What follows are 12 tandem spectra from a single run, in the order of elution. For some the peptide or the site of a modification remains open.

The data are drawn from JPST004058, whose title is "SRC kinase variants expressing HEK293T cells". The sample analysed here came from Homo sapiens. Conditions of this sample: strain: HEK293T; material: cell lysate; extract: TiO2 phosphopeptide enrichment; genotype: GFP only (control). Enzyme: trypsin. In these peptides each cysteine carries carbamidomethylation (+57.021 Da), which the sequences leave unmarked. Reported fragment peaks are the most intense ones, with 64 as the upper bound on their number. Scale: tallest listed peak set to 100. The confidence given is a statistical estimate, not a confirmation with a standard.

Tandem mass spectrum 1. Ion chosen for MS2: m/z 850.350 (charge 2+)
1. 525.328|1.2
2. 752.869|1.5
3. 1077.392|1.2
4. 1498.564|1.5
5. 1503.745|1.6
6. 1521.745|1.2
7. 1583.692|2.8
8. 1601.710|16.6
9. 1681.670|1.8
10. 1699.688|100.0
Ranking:
1. LS(ph)GEHSESST(ph)PRPR (prob. 0.10)
2. LSGEHS(ph)ESST(ph)PRPR (prob. 0.10)
3. LSGEHSES(ph)ST(ph)PRPR (prob. 0.10)
4. LSGEHSESS(ph)T(ph)PRPR (prob. 0.05)
The peaks do not settle the modification site.
Identified fragments, assuming the first: 525.328 y4+, 1077.392 b10-H3PO4+, 1699.688 p+

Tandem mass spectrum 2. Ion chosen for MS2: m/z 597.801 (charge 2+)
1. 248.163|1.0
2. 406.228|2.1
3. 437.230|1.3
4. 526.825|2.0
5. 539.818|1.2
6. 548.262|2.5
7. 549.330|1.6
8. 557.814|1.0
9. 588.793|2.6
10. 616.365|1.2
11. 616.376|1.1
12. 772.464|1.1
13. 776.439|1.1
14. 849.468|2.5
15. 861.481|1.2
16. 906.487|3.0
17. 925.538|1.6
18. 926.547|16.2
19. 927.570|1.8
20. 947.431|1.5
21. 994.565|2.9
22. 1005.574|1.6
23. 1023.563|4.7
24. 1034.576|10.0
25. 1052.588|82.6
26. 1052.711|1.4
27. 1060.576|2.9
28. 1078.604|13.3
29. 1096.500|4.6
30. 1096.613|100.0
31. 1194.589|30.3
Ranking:
1. TS(ph)PGRPLGTTK (prob. 0.60)
2. T(ph)SPGRPLGTTK (prob. 0.30)
The peaks do not settle the modification site.
Identified fragments, assuming the first: 248.163 y2+, 406.228 y4+, 588.793 p-H2O++, 616.365 y6+, 772.464 y7+, 926.547 y9+, 947.431 b9+, 1194.589 p+

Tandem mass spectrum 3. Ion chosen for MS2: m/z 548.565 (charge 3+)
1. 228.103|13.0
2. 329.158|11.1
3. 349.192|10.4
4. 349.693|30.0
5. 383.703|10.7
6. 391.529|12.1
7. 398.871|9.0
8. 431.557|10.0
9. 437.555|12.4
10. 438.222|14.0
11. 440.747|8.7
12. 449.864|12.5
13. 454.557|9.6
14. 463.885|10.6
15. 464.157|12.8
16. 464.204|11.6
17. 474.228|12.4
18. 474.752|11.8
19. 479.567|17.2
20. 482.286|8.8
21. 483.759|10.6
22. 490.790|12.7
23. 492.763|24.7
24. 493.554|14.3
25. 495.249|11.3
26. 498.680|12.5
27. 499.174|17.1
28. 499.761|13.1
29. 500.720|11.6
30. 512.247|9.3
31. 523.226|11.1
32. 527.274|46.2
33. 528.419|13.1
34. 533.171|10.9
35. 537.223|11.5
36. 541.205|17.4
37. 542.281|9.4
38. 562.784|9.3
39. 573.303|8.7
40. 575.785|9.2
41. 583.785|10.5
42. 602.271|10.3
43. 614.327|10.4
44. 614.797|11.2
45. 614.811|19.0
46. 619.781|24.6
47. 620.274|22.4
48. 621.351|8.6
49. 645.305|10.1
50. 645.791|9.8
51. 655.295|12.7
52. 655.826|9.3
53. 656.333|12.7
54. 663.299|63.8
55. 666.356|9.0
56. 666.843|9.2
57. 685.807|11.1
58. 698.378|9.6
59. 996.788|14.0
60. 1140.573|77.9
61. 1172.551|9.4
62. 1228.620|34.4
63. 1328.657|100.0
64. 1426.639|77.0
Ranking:
1. GCTSSSSLS(ph)PPRGDR (prob. 0.95)
Identified fragments: 329.158 y3-H2O+, 349.192 y6++, 383.703 y7-H3PO4++, 483.759 y9-H3PO4++, 527.274 y10-H3PO4++, 619.781 y11++, 663.299 y12++, 1140.573 y11-H3PO4+, 1328.657 y13-H3PO4+, 1426.639 y13+

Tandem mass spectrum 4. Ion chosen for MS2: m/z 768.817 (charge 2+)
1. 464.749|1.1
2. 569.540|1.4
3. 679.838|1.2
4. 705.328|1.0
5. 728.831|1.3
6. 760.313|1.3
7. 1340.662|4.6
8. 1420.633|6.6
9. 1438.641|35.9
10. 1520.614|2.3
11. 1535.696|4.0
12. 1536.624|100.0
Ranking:
1. GLQDGLRS(ph)SSNS(ph)R (prob. 0.10)
2. GLQDGLRSS(ph)SNS(ph)R (prob. 0.10)
3. GLQDGLRS(ph)SS(ph)NSR (prob. 0.10)
4. GLQDGLRS(ph)S(ph)SNSR (prob. 0.10)
The peaks do not settle the modification site.
Identified fragments, assuming the first: 760.313 p-NH3++, 1536.624 p+

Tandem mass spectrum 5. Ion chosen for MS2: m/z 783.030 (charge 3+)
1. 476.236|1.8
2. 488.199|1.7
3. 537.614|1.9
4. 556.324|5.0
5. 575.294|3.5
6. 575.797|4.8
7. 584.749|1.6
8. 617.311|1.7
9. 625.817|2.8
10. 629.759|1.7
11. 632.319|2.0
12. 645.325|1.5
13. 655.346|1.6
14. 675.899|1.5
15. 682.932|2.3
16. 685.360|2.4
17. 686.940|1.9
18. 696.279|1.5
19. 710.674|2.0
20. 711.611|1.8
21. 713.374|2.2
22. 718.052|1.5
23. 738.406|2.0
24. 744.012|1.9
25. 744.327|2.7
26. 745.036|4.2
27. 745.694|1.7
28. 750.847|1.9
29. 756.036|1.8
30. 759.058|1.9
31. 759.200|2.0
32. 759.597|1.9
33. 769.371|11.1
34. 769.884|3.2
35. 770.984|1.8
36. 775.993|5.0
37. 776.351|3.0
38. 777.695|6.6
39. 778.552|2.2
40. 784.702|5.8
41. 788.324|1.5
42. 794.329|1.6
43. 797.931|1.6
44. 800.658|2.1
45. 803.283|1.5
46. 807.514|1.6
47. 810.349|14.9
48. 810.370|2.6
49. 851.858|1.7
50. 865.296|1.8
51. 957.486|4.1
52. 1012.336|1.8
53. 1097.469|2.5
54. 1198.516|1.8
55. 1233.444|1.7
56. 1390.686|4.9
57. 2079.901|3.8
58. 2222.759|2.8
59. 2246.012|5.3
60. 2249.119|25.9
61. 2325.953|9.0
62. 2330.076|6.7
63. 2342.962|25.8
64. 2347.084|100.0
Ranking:
1. RRS(ph)IQDLTVTGTEPGQVS(ph)SR (prob. 0.30)
2. RRS(ph)IQDLTVTGTEPGQVSS(ph)R (prob. 0.25)
The peaks do not settle the modification site.
Identified fragments, assuming the first: 575.294 b9++, 575.797 b9++ 13C, 617.311 b10-NH3++, 625.817 b10++, 645.325 b11-H2O++, 696.279 y6-NH3+, 738.406 b6-H3PO4+, 769.371 b13++, 810.349 y7+, 1097.469 y10+, 1198.516 y11+, 1390.686 b12-H2O+, 2347.084 p+

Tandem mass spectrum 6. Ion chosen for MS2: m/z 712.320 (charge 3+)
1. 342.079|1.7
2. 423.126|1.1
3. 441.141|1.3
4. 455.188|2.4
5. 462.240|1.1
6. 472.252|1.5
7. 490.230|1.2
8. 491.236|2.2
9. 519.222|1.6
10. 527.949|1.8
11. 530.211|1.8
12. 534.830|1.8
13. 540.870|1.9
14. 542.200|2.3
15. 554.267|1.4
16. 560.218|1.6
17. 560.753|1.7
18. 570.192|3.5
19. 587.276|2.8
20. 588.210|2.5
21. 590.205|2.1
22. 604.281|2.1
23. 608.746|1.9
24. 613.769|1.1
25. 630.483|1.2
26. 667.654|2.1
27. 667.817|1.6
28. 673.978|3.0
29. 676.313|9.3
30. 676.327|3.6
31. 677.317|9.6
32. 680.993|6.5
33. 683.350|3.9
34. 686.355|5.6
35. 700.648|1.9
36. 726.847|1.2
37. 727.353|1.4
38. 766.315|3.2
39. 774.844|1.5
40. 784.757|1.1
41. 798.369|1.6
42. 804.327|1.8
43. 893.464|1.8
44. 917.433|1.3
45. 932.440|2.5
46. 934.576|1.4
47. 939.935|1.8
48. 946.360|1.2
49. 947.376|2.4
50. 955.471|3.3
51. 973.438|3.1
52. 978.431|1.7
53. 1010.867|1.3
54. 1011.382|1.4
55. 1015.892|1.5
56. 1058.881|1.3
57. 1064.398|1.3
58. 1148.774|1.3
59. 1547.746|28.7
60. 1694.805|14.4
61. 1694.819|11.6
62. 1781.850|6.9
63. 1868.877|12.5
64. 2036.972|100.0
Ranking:
1. S(ph)VSSFPVPQDNVDTHPGSGK (prob. 0.85)
2. SVS(ph)SFPVPQDNVDTHPGSGK (prob. 0.05)
The peaks do not settle the modification site.
Identified fragments, assuming the first: 423.126 b4-H2O+, 441.141 b4+, 455.188 int(PQDN), 490.230 b5-H3PO4+, 570.192 b5-H2O+, 587.276 b6-H3PO4+, 588.210 b5+, 676.313 y13++, 683.350 y7+, 686.355 b7-H3PO4+, 766.315 b7-H2O+, 798.369 y8+, 917.433 b18-H3PO4++, 1547.746 y15+, 1694.819 y16+, 1781.850 y17+, 1868.877 y18+

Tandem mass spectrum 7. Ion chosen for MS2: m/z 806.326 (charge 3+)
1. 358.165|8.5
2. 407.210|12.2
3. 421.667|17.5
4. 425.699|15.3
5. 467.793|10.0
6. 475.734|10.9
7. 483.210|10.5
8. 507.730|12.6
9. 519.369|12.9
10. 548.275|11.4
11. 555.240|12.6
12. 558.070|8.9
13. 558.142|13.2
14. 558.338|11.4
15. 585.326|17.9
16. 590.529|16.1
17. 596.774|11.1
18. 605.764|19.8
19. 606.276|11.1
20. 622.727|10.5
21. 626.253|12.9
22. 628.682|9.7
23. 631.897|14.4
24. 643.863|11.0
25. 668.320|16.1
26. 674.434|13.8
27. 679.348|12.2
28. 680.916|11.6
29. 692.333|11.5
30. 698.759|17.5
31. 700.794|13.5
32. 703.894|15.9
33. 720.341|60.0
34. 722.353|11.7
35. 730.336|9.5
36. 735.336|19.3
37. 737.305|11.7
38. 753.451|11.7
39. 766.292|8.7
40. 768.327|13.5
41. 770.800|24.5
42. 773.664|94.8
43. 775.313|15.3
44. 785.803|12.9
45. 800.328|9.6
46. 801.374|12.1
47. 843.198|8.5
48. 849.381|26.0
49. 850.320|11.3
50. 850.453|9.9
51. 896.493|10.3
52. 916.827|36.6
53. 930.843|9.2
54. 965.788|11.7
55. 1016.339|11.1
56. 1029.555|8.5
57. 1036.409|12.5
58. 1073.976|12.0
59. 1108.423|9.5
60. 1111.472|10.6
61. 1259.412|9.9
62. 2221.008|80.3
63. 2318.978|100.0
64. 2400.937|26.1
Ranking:
1. KDIEVLS(ph)EDTDY(ph)EEDEVTK (prob. 0.55)
2. KDIEVLS(ph)EDT(ph)DYEEDEVTK (prob. 0.30)
The peaks do not settle the modification site.
Identified fragments, assuming the first: 555.240 b9++, 585.326 b5+, 605.764 b10++, 720.341 y6+, 773.664 p-H3PO4+++, 800.328 p-H2O+++, 849.381 y7+, 916.827 y14++, 1036.409 b17-H3PO4++

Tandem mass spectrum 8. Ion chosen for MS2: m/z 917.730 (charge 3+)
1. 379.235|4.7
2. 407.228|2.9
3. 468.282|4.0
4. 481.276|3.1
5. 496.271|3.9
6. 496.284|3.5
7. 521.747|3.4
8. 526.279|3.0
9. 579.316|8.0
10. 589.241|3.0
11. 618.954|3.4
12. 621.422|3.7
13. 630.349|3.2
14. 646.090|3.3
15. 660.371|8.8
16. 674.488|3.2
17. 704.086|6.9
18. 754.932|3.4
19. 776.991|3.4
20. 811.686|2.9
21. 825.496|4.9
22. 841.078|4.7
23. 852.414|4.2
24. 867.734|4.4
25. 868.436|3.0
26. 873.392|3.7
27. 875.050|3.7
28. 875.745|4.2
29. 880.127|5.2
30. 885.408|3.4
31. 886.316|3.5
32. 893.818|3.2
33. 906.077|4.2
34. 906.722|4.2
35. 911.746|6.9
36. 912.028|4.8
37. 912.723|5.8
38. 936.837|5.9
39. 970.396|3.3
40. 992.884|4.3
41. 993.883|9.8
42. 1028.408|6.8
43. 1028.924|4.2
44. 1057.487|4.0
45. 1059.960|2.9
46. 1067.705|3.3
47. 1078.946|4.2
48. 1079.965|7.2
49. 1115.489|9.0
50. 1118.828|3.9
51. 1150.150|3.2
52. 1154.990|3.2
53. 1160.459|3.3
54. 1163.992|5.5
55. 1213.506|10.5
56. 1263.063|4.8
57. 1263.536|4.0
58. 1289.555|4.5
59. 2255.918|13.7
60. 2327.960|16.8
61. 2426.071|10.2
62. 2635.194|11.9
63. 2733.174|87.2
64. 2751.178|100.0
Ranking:
1. EPVVATVALTEARDS(ph)DSS(ph)DTDEKR (prob. 0.15)
2. EPVVATVALTEARDSDS(ph)S(ph)DTDEKR (prob. 0.10)
3. EPVVATVALT(ph)EARDS(ph)DSSDTDEKR (prob. 0.10)
4. EPVVATVALTEARDS(ph)DS(ph)SDTDEKR (prob. 0.10)
The peaks do not settle the modification site.
Identified fragments, assuming the first: 407.228 b4-H2O+, 468.282 a5+, 496.271 b5+, 579.316 b6-H2O+, 660.371 b13-H2O++, 992.884 y16++, 1028.408 y17++, 1028.924 y18-H3PO4++, 1154.990 y20-H2O++, 1160.459 b21++, 1163.992 y20++, 1213.506 y21++, 1263.063 y22++, 2255.918 y19+, 2751.178 p+

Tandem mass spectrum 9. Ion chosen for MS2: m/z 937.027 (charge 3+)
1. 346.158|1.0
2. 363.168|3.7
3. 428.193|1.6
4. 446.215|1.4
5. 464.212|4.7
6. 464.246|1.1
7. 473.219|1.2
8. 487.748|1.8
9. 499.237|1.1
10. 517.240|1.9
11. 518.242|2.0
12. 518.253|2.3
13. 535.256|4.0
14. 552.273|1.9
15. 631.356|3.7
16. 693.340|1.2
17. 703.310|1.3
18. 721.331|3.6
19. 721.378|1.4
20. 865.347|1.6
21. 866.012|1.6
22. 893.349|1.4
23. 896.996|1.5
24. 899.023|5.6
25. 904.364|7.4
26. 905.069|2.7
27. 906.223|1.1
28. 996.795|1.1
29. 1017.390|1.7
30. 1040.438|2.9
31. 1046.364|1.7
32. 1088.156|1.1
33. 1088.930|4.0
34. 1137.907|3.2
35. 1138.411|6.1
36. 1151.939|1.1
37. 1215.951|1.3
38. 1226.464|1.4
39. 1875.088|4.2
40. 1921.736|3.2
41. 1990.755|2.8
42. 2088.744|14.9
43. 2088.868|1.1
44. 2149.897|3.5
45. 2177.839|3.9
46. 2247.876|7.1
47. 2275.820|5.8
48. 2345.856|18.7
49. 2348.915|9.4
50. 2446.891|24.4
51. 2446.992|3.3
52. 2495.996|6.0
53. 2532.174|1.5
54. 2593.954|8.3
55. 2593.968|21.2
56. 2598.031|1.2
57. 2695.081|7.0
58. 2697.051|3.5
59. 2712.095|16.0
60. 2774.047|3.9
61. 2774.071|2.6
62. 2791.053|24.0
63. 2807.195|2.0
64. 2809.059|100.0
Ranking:
1. NTFTAWS(ph)DEES(ph)DYEIDDRDVNK (prob. 0.45)
2. NTFTAWS(ph)DEESDY(ph)EIDDRDVNK (prob. 0.30)
3. NTFTAWSDEES(ph)DY(ph)EIDDRDVNK (prob. 0.15)
The peaks do not settle the modification site.
Identified fragments, assuming the first: 363.168 b3+, 464.212 b4+, 487.748 y8++, 517.240 b5-H2O+, 535.256 b5+, 552.273 y9++, 631.356 y5+, 693.340 a6+, 703.310 b6-H2O+, 721.331 b6+, 904.364 p-H3PO4+++, 1088.930 y17-H3PO4++, 1137.907 y17++, 1138.411 y17++ 13C, 1921.736 y15+, 1990.755 y16-H3PO4+, 2088.744 y16+, 2247.876 y18-H3PO4+, 2345.856 y18+, 2348.915 y19-H3PO4+, 2446.891 y19+, 2495.996 y20-H3PO4+, 2593.968 y20+, 2809.059 p+

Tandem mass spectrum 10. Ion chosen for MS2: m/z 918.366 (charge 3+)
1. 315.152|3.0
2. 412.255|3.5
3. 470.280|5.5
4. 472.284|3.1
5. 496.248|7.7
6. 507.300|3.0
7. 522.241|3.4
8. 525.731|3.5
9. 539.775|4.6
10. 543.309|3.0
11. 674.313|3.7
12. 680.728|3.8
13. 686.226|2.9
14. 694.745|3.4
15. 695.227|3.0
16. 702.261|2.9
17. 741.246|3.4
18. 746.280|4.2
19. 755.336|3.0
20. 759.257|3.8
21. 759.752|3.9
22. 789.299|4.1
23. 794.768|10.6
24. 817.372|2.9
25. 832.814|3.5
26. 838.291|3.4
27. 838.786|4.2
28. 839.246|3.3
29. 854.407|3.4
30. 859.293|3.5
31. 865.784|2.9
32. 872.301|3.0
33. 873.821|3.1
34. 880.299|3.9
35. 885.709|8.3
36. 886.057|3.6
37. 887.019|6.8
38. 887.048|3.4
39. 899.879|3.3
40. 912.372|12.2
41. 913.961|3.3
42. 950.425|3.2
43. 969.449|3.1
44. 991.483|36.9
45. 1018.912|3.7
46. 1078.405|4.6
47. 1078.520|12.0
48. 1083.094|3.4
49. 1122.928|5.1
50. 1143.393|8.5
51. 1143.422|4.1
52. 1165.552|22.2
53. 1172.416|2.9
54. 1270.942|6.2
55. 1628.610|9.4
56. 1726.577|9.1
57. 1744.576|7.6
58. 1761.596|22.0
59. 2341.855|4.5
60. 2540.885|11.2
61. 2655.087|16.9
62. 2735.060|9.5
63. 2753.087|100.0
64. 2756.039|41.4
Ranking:
1. FRFNSES(ph)ESGS(ph)EASSPDYFGPPAK (prob. 0.20)
2. FRFNS(ph)ESESGS(ph)EASSPDYFGPPAK (prob. 0.20)
3. FRFNSESES(ph)GS(ph)EASSPDYFGPPAK (prob. 0.15)
4. FRFNS(ph)ESES(ph)GSEASSPDYFGPPAK (prob. 0.15)
The peaks do not settle the modification site.
Identified fragments, assuming the first: 412.255 y4+, 496.248 y9++, 539.775 y10++, 674.313 y13-H2O++, 686.226 b11-NH3++, 694.745 b11++, 759.257 b12++, 759.752 b12++ 13C, 789.299 b14-H3PO4++, 794.768 b13++, 832.814 b15-H3PO4++, 838.291 b14++, 838.786 b14++ 13C, 885.709 p-H3PO4+++, 912.372 p-H2O+++, 991.483 y9+, 1078.520 y10+, 1143.422 y21-NH3++, 1165.552 y11+, 1744.576 b15-H2O+, 2341.855 b20+, 2753.087 p+

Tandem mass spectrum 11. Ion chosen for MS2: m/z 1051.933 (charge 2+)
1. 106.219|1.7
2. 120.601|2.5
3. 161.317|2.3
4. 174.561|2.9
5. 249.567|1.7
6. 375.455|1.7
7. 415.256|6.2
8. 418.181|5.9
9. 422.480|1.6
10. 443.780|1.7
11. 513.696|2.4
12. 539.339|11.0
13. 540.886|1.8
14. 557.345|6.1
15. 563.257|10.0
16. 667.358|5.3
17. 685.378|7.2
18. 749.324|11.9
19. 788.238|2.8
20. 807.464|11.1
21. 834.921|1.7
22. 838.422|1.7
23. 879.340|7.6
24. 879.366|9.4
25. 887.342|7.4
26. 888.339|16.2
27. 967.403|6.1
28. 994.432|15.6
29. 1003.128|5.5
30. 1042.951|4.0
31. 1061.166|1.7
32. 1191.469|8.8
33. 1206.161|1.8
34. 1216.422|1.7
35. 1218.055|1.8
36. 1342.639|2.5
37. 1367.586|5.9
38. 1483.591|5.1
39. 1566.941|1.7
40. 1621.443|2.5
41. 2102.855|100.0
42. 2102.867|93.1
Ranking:
1. ESLLLEDS(ph)EEEEGDLCR (prob. 0.90)
Identified fragments: 563.257 y4+, 667.358 b6-H2O+, 685.378 b6+, 749.324 y6+, 887.342 y14++, 967.403 b8+, 1483.591 b12+, 2102.855 p+

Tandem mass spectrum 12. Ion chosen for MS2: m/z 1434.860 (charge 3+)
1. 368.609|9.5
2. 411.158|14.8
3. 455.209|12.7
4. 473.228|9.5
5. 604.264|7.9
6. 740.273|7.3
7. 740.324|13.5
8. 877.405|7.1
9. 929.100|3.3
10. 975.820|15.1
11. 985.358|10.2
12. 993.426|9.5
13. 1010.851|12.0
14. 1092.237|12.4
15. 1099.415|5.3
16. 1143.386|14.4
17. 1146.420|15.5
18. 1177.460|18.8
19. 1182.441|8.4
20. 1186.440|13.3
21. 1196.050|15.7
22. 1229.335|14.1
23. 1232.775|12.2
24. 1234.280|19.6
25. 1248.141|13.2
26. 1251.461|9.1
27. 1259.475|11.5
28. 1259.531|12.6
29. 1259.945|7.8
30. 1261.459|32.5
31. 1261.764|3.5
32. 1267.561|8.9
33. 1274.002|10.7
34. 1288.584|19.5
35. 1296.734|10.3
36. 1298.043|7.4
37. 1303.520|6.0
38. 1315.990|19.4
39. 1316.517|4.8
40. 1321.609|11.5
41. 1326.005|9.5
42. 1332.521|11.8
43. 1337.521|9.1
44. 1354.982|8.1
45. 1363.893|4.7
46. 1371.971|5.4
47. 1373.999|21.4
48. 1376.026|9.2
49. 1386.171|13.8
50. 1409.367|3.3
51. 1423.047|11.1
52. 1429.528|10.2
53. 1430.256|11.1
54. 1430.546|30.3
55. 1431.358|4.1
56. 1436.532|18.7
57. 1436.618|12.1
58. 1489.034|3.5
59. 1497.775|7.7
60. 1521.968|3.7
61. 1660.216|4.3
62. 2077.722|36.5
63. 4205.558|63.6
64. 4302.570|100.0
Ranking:
1. FSEMMNNMGGDEDVDLPEVDGADDDSQDS(ph)DDEKM(ox)PDLE (prob. 0.70)
2. FSEMMNNMGGDEDVDLPEVDGADDDS(ph)QDSDDEKM(ox)PDLE (prob. 0.15)
The peaks do not settle the modification site.
Identified fragments, assuming the first: 455.209 y4-H2O+, 473.228 y4+, 740.273 b6+, 877.405 y7+, 985.358 b8+, 1010.851 y17++, 1099.415 b10+, 1146.420 y20++, 1259.475 y22++, 1315.990 y23++, 1423.047 y25++, 2077.722 y18+